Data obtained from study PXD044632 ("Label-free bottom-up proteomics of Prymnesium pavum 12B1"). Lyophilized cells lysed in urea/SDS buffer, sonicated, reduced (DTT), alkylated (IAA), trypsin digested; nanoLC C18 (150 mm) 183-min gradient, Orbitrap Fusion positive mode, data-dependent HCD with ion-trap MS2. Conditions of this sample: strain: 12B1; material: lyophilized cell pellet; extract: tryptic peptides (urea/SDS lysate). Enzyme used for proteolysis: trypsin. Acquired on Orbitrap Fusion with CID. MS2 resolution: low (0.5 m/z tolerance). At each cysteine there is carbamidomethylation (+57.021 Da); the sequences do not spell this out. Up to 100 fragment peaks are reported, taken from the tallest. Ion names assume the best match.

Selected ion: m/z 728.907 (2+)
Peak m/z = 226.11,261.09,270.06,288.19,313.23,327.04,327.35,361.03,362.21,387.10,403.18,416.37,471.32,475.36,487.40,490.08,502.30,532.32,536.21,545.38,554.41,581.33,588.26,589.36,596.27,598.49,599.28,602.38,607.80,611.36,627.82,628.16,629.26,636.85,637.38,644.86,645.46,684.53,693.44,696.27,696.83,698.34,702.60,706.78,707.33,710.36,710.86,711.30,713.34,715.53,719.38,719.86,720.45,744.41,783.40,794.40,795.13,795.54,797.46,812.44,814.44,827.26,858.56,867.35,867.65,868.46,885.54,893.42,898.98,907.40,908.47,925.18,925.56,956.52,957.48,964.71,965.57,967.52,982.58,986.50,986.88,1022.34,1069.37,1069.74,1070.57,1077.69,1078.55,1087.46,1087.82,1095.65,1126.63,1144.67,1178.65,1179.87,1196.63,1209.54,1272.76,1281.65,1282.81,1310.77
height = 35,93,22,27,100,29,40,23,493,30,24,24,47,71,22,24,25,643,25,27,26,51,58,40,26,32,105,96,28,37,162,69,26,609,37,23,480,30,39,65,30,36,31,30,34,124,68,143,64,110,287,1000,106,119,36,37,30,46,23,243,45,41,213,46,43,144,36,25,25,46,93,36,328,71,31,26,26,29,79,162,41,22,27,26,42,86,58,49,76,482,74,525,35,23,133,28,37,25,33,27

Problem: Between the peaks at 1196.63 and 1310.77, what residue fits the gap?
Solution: Delta = 114.14; match: asparagine (N) (residue mass 114.04).

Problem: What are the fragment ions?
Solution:
261.09  y2
362.21  y3
475.36  y4
532.32  y5
645.46  y6
744.41  y7
858.56  y8
986.50  y9
1144.67  y11
1272.76  y12
636.85  y12²⁺
313.23  b3
471.32  b5
599.28  b6
713.34  b7
812.44  b8
925.56  b9
982.58  b10
1095.65  b11
1196.63  b12
1310.77  b13
1070.57  y10-NH3
1126.63  y11-H2O
627.82  y12-H2O²⁺
581.33  b6-H2O
696.27  b7-NH3
794.40  b8-H2O
908.47  b9-NH3
1077.69  b11-H2O
1178.65  b12-H2O
719.86  parent-H2O²⁺

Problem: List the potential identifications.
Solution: ALQGTQNVLGLTNK, probability 99%

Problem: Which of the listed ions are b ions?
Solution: b3, b5, b6, b7, b8, b9, b10, b11, b12 and b13.